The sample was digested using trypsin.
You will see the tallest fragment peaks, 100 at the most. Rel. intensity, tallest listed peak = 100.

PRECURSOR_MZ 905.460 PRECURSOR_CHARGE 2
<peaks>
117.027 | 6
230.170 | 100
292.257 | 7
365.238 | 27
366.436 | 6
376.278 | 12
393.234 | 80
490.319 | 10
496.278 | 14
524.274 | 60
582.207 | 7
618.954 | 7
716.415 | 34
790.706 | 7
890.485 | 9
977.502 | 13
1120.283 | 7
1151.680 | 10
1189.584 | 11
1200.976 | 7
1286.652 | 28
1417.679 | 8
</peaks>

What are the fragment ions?
376.278 y1 +K(tmt), 490.319 y2 +N, 716.415 y4 +PE, 890.485 y6 +SS, 977.502 y7 +S, 1189.584 y9 +PD, 1286.652 y10 +P, 1417.679 y11 +M, 393.234 b1 +(tmt)-Y, 524.274 b2 +M, 365.238 a1, 496.278 a2, 230.170 intact tag

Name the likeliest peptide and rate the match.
{"(tmt)-YMPPDSSSPENK(tmt)": 0.99}